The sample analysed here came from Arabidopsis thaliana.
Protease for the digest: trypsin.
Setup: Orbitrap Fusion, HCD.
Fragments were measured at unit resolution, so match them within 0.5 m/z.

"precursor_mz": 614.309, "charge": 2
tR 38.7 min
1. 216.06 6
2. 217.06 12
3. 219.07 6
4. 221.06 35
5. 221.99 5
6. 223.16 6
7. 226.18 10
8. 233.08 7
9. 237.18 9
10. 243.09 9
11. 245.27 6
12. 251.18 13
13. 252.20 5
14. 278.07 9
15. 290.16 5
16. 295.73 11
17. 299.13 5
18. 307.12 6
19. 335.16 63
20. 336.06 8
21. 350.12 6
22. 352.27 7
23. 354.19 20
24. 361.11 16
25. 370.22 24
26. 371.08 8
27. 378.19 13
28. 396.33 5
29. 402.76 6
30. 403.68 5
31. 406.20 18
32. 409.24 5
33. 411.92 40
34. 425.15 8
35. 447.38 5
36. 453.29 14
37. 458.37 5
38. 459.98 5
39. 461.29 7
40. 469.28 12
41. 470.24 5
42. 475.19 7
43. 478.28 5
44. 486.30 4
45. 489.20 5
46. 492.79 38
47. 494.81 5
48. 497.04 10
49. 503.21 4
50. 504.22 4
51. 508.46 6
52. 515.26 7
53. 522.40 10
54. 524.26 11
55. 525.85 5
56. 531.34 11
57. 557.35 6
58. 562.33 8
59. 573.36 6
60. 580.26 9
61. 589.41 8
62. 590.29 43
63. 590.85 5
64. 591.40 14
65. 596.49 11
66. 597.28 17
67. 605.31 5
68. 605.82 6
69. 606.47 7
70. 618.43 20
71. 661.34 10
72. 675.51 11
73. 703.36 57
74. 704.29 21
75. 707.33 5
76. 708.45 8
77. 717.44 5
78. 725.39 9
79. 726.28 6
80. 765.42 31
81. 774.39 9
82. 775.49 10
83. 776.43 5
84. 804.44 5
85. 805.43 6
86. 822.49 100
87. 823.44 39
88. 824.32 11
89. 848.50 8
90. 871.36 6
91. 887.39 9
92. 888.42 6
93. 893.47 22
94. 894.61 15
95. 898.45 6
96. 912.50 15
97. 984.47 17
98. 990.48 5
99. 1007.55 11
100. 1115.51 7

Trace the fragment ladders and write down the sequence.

Precursor m/z 614.309 at 2+ works out to 1226.603 Da neutral mass.

y series (read from the C-terminus; start 19.018, water plus a proton):
y2 233.08: +214.06 = a gap that could be D + V, or L/I + T
y3 370.22: +137.14 = H
y4 469.28: +99.06 = V
y5 597.28: +128.00 = K/Q
y6 725.39: +128.11 = K/Q
y7 822.49: +97.10 = P
y8 893.47: +70.98 = A
y9 1007.55: +114.08 = N
From the final y ion to the full peptide (MH+): 220.06 = a gap that could be G + Y

In the b series, reading runs from the N-terminus and begins at a proton (1.007):
b2 221.06: +220.05 = a gap that could be G + Y
b3 335.16: +114.10 = N
b4 406.20: +71.04 = A
b5 503.21: +97.01 = P

What the steps support is [gap 220.05]NAP(K/Q)(K/Q)VH[gap 214.06]; they leave the rest open.

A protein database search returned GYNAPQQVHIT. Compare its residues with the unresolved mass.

GY accounts for the 220.05 gap (calc. 220.085).
IT accounts for the 214.06 gap (calc. 214.132).
Whole peptide: calculated 1226.604 Da, measured 1226.603.

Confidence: very high, 99%
Explained peaks: y2 233.08, y3 370.22, y4 469.28, y5 597.28, y6 725.39, y7 822.49, y7(2+) 411.92, y8 893.47, y9 1007.55, b2 221.06, b3 335.16, b4 406.20, b5 503.21, y3-H2O 352.27, y6-H2O 707.33, y6-NH3 708.45, y7-H2O 804.44, y7-NH3 805.43, y9-NH3 990.48, b5-NH3 486.30, a3 307.12, a4 378.19, y3+i 371.08, y7+i 823.44, y8+i 894.61